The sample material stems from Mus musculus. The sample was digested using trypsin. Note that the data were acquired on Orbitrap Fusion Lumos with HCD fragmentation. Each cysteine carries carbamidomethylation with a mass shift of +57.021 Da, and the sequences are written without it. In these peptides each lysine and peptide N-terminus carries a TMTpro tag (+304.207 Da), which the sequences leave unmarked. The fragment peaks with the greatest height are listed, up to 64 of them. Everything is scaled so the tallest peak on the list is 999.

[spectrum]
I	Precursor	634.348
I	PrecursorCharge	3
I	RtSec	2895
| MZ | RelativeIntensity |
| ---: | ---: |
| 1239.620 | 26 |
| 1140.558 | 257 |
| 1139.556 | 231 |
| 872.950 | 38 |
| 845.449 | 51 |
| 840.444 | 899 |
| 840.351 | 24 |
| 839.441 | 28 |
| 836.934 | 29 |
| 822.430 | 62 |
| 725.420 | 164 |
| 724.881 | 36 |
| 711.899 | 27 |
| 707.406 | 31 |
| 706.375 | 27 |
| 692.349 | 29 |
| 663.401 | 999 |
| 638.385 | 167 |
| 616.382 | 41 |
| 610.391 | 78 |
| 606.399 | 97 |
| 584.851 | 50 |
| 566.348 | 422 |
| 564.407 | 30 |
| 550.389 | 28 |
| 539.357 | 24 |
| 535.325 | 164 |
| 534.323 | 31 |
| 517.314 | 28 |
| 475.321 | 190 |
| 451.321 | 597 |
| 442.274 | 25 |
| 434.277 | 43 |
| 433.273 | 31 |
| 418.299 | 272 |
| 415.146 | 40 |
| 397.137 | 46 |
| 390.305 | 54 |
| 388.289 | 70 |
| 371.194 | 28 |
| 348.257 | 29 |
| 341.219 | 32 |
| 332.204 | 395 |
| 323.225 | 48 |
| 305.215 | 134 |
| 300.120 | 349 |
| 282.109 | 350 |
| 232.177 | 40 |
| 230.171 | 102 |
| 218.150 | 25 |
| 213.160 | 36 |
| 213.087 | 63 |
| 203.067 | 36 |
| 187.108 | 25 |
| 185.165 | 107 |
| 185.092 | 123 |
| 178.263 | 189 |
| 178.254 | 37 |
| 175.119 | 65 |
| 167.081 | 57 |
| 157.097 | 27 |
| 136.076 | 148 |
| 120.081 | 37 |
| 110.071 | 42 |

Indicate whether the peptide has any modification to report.
No, none to report.

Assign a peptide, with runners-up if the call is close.
IGYSDPSDVPDK
Match probability: 0.90
Competing matches: none in contention

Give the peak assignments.
136.076 -> imm. Y, 157.097 -> int PS-CO, 167.081 -> int PS-H2O, 185.092 -> int PS, 203.067 -> int SD, 213.087 -> int DP, 282.109 -> int SDP-H2O, 300.120 -> int SDP, 305.215 -> whole tag, 332.204 -> y3++, 390.305 -> a1, 415.146 -> int DPSD, 418.299 -> b1, 451.321 -> y1, 475.321 -> b2, 566.348 -> y2, 610.391 -> a3, 638.385 -> b3, 663.401 -> y3, 707.406 -> b4-H2O, 725.420 -> b4, 822.430 -> b5-H2O, 840.444 -> b5, 1139.556 -> b8, 1140.558 -> b8 iso1

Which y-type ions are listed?
y1, y2 and y3.

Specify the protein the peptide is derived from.
Titin (Ttn, A2ASS6), residues 21459 to 21470.